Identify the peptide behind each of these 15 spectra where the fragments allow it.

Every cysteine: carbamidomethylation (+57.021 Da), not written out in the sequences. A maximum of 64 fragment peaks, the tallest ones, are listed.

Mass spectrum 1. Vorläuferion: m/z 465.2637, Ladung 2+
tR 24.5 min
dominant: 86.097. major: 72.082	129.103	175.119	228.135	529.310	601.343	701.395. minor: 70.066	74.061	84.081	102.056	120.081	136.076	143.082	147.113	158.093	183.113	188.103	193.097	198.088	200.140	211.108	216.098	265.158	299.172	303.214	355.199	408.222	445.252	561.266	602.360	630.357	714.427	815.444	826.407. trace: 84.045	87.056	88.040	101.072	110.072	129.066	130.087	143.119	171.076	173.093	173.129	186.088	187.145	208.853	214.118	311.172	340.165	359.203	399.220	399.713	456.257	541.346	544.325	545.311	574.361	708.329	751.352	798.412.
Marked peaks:
y1 +R	175.119
y4 +GVN	445.252
y5 +V	544.325
y6 +G	601.343
y7 +I	714.427
b2 +NT	216.098
y1-NH3	158.093
b2-H2O	198.088
b3-H2O	311.172
a1	87.056
a2	188.103
prec-H2O 2+	456.257
int(GVG)	214.118
immonium V	72.082
immonium T	74.061
immonium L/I	86.097
Possible peptides:
1. NTIGVGVNR: highly likely, 90%
Chemical formula: C38H68N14O13
Calculated monoisotopic mass: 928.5090 Da
Precursor error: +4.1 ppm
Cleavages seen: 5 of 8
Residues whose order the peaks leave open: N1-T2, G6-N8

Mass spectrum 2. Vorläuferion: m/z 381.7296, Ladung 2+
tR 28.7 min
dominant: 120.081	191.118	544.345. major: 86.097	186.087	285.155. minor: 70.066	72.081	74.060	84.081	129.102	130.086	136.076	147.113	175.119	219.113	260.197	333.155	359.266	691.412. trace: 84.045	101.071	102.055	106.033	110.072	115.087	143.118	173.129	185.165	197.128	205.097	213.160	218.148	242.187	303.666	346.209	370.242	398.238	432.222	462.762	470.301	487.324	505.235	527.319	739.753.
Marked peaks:
y1 +K	147.113
y2 +L	260.197
y3 +V	359.266
y4 +Q	487.324
y5 +G	544.345
y6 +F	691.412
y6 2+	346.209
b2 +AF	219.113
y1-H2O	129.102
y1-NH3	130.086
y2-H2O	242.187
y4-NH3	470.301
y5-NH3	527.319
a2	191.118
int(VL-CO)	185.165
int(GQ)	186.087
int(FG)	205.097
int(VL)	213.160
int(GQV)	285.155
int(FGQ)	333.155
int(GQVL)	398.238
int(FGQV)	432.222
immonium V	72.081
immonium Q-NH3	84.045
immonium K-NH3	84.081
immonium L/I	86.097
immonium Q	101.071
immonium F	120.081
Possible peptides:
1. AFGQVLK: highly likely, 95%
Chemical formula: C36H59N9O9
Calculated monoisotopic mass: 761.4436 Da
Precursor error: +1.4 ppm
Cleavages seen: 6 of 6
Residues whose order the peaks leave open: none

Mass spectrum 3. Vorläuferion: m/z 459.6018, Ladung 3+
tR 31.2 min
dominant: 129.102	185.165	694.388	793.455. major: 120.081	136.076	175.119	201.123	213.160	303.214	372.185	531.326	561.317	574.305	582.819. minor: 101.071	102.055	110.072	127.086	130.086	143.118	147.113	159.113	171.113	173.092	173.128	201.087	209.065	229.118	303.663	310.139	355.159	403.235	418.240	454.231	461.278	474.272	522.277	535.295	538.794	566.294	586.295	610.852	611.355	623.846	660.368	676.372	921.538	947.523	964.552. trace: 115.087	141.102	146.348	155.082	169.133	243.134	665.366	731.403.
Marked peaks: -
Possible peptides: unknown

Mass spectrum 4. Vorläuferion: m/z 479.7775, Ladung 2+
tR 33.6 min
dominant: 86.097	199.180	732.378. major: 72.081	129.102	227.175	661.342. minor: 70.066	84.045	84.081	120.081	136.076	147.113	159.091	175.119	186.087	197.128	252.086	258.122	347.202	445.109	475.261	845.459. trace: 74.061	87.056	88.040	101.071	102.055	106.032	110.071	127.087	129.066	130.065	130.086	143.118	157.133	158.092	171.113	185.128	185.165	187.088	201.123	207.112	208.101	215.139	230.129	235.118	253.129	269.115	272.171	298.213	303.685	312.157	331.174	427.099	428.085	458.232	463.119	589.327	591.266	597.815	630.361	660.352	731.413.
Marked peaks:
y1 +R	175.119
y3 +AT	347.202
y4 +Q	475.261
y5 +W	661.342
y5 2+	331.174
y6 +A	732.378
y7 +L	845.459
b2 +LL	227.175
b3 +A	298.213
y1-NH3	158.092
y4-NH3	458.232
a2	199.180
int(LA-CO)	157.133
int(LA)	185.128
int(AW-CO)	230.129
int(AW)	258.122
immonium T	74.061
immonium Q-NH3	84.045
immonium L/I	86.097
immonium Q	101.071
immonium W	159.091
Possible peptides:
1. LLAWQATR: highly likely, 95%
Chemical formula: C44H71N13O11
Calculated monoisotopic mass: 957.5396 Da
Precursor error: +0.9 ppm
Cleavages seen: 6 of 7
Residues whose order the peaks leave open: A6-T7

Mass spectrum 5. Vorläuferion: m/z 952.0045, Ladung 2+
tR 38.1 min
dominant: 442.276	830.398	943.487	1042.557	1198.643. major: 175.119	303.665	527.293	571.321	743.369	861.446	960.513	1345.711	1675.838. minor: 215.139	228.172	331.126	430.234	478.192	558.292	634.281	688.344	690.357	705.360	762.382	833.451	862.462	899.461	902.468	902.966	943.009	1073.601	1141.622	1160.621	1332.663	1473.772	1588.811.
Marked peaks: -
Possible peptides: no confident match

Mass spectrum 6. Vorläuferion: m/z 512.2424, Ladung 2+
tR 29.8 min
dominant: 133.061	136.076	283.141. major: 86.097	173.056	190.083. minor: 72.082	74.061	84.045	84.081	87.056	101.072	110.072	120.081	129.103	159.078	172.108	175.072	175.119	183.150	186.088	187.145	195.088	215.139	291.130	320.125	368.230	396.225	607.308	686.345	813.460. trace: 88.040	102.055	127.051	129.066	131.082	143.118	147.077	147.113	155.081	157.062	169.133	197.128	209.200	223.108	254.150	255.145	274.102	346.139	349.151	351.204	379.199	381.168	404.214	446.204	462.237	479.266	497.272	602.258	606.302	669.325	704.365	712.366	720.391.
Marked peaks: -
Possible peptides: no peptide assigned

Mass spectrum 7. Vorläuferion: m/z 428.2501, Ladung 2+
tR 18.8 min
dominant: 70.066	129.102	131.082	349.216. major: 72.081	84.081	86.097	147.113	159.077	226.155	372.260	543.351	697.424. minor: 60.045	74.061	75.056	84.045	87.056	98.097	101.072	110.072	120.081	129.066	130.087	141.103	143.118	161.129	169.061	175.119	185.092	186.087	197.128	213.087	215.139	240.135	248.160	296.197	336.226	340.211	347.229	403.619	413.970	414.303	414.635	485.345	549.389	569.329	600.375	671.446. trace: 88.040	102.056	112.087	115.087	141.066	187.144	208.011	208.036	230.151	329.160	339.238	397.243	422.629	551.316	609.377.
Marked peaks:
y1 +K	147.113
y3 +PK	372.260
y4 +L	485.345
y5 +D	600.375
y6 +P	697.424
y6 2+	349.216
b2 +SA	159.077
y1-H2O	129.102
y1-NH3	130.087
y6-H2O 2+	340.211
b2-H2O	141.066
a1	60.045
a2	131.082
int(PD-CO)	185.092
int(PD)	213.087
int(PK)	226.155
int(LPK)	339.238
int(PDLPK)	551.316
immonium P	70.066
immonium K-NH3	84.081
immonium L/I	86.097
immonium D	88.040
Possible peptides:
1. SAPDLPKK: highly likely, 90%
Chemical formula: C38H66N10O12
Calculated monoisotopic mass: 854.4862 Da
Precursor error: -0.6 ppm
Cleavages seen: 5 of 7
Residues whose order the peaks leave open: S1-A2, P6-K7

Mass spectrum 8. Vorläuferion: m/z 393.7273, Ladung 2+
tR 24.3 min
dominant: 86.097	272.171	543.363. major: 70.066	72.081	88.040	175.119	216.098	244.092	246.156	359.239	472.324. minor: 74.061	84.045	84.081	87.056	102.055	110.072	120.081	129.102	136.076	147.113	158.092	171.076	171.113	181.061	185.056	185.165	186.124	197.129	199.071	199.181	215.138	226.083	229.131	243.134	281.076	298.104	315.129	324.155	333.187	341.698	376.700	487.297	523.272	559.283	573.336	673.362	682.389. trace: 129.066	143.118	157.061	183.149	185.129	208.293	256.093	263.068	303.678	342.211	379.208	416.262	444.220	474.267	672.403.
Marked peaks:
y1 +R	175.119
y2 +A	246.156
y3 +I	359.239
y4 +L	472.324
y5 +A	543.363
y6 +E	672.403
b2 +NE	244.092
b3 +A	315.129
y1-NH3	158.092
y2-NH3	229.131
y3-NH3	342.211
b2-H2O	226.083
b3-NH3	298.104
a1	87.056
a2	216.098
int(AL)	185.129
immonium E-H2O	84.045
immonium L/I	86.097
immonium E	102.055
Possible peptides:
1. NEALIAR: highly likely, 95%
Chemical formula: C33H59N11O11
Calculated monoisotopic mass: 785.4396 Da
Precursor error: +0.6 ppm
Cleavages seen: 6 of 6
Residues whose order the peaks leave open: none

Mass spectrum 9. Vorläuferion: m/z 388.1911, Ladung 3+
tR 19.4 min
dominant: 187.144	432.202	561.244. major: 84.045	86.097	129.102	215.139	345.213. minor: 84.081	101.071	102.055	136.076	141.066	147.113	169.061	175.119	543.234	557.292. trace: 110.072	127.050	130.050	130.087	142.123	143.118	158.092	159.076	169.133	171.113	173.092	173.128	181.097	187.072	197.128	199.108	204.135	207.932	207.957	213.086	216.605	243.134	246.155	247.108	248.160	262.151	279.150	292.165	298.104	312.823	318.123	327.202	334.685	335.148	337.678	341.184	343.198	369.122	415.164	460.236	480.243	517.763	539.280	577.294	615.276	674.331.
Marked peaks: -
Possible peptides: no peptide assigned

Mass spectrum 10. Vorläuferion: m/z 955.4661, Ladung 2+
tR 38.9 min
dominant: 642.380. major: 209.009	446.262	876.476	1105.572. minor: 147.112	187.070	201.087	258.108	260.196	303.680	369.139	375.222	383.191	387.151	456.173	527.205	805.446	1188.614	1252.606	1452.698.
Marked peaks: -
Possible peptides: none found

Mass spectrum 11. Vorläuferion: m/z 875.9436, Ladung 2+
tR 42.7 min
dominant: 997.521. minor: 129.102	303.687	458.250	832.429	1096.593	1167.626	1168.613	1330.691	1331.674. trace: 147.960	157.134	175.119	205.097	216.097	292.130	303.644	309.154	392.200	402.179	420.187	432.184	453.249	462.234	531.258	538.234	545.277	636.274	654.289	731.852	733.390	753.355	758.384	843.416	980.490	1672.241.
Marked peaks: -
Possible peptides: none found

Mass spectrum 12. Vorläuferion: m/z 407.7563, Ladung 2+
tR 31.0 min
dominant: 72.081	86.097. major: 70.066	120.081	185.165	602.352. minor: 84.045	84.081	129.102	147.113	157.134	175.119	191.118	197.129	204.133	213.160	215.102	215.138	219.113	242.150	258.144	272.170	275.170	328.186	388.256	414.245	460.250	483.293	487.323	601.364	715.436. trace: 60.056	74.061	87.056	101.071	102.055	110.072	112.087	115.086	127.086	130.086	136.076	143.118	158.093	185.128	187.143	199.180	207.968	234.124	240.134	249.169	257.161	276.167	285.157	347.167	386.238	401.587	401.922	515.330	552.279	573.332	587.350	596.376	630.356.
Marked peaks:
y1 +K	147.113
y2 +Q	275.170
y3 +L	388.256
y4 +V	487.323
y5 +D	602.352
y6 +L	715.436
b2 +VL	213.160
b3 +D	328.186
y1-H2O	129.102
y1-NH3	130.086
y2-H2O	257.161
y2-NH3	258.144
a2	185.165
int(DV)	215.102
int(LQ)	242.150
immonium V	72.081
immonium Q-NH3	84.045
immonium K-NH3	84.081
immonium L/I	86.097
immonium Q	101.071
Possible peptides:
1. VLDVLQK: highly likely, 95%
Chemical formula: C37H67N9O11
Calculated monoisotopic mass: 813.4960 Da
Precursor error: +2.5 ppm
Cleavages seen: 6 of 6
Residues whose order the peaks leave open: none

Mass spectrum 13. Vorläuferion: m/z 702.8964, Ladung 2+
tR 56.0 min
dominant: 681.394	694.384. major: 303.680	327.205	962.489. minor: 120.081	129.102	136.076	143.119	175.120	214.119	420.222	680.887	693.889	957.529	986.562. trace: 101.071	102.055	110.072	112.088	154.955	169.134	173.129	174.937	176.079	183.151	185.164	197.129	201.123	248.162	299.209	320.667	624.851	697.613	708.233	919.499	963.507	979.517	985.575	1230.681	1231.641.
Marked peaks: -
Possible peptides: no reliable match

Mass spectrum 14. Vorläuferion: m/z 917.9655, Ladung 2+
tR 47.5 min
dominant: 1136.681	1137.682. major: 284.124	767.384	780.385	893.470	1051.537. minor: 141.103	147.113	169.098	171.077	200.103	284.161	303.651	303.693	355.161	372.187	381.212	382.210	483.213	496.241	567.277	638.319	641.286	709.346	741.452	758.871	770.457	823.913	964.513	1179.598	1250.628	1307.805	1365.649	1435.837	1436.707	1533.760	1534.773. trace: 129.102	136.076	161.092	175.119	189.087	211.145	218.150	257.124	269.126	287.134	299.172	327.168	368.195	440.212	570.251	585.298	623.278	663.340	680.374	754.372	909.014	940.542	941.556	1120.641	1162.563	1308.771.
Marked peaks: -
Possible peptides: none found

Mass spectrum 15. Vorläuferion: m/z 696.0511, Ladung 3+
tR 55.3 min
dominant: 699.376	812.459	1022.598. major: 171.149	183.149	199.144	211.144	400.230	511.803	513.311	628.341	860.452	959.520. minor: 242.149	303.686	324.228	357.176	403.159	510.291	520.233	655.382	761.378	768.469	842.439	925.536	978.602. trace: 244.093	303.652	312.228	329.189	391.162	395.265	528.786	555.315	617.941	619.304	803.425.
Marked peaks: -
Possible peptides: not identified

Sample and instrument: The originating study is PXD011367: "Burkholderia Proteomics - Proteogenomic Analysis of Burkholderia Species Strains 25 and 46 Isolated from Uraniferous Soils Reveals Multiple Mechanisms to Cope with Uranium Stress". Material from Burkholderia sp. H5.7(2011) was analysed. Experimental condition: strain: SRS-46; genome: SAMN08567954; material: cells; treatment: uranyl nitrate; dose: 1000 µM uranium; time: 1 day; medium: 4 M medium with 0.04% yeast extract. Peptides were generated by digestion with trypsin. Mass spectrometer: Q Exactive.